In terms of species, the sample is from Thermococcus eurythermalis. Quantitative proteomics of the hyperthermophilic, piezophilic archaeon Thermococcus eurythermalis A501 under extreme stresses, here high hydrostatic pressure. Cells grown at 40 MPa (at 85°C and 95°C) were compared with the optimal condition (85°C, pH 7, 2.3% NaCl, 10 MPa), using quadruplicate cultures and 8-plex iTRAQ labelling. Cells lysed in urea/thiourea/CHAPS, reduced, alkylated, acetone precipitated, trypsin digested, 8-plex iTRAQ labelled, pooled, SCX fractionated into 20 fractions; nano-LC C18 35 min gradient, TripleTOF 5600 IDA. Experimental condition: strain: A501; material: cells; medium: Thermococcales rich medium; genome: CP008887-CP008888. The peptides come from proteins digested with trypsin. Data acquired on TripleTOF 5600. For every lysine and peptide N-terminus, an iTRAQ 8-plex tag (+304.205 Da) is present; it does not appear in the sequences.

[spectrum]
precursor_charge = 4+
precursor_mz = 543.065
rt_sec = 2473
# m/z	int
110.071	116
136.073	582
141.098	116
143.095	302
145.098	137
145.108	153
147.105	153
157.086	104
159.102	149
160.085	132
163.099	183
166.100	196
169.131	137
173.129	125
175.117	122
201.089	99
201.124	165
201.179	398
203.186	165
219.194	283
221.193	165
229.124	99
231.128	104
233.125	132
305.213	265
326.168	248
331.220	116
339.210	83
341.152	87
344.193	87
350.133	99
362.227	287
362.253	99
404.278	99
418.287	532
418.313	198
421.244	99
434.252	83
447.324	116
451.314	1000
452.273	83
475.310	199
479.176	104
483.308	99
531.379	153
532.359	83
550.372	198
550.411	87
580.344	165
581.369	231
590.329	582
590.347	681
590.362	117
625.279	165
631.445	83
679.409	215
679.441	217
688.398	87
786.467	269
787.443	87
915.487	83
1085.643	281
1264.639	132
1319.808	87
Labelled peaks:
- y1, 451.314
- y3, 679.441
- b2, 475.310
- b3, 590.347
- b5, 786.467
- b9, 1264.639
- a2, 447.324
- int. AYD, 350.133
- int. EAYD, 479.176
- immonium Y, 136.073
- whole tag, 305.213
First choice: GLDPVEAYDLIVEK (prob. 0.90)
Formula: C85[13C]14H161N21[15N]2O30
Calculated mass: 2168.2190 Da
Share of listed intensity explained: 30%
Bonds covered: 6 of 13
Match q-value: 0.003
Protein: ABC transporter ATP-binding protein (TEU_09690, A0A097QVS9)
Location: 108-121
Taxon: Thermococcus eurythermalis
Observed mass: 2168.231 Da
Order taken from the database: G1-L2, P4-V5, E6-D9, V12-E13